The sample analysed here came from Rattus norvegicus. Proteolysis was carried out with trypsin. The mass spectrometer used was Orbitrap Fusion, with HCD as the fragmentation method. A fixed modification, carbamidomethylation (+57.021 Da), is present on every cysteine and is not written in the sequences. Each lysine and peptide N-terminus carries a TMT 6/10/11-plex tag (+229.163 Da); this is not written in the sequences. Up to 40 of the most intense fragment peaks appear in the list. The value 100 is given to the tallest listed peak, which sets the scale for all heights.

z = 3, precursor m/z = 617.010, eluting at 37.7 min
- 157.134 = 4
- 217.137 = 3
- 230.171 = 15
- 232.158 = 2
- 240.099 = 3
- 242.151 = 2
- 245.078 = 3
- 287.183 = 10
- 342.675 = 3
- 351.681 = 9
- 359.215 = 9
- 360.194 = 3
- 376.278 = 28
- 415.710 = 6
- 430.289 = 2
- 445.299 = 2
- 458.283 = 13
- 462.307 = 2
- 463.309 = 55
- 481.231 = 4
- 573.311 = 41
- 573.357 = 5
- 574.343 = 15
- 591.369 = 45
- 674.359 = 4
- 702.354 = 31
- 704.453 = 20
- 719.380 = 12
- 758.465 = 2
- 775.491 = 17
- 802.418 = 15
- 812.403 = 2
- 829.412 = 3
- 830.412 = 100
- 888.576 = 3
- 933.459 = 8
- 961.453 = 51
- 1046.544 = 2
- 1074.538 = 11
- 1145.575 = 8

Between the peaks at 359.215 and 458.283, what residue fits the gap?
Observed 99.068, residue mass 99.068, matched to valine (V).

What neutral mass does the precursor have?
Multiplying (m/z − 1.00728) by 3 gives a neutral mass of 1848.008 Da.

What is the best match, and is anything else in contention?
EVDEQMLAIQSK
Est. probability: 99%

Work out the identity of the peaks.
- whole tag, 230.171
- y2²⁺, 232.158
- internal-IQ, 242.151
- internal-DE, 245.078
- y3-H2O²⁺, 287.183
- b1, 359.215
- y1, 376.278
- a2, 430.289
- y2-H2O, 445.299
- b2, 458.283
- y2, 463.309
- b3, 573.311
- y3-H2O, 573.357
- y8²⁺, 574.343
- y3, 591.369
- a4, 674.359
- b4, 702.354
- y4, 704.453
- y5-NH3, 758.465
- y5, 775.491
- a5, 802.418
- b5-H2O, 812.403
- b5, 830.412
- y6, 888.576
- a6, 933.459
- b6, 961.453
- a7, 1046.544
- b7, 1074.538
- b8, 1145.575

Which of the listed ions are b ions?
b1, b2, b3, b4, b5, b6, b7 and b8.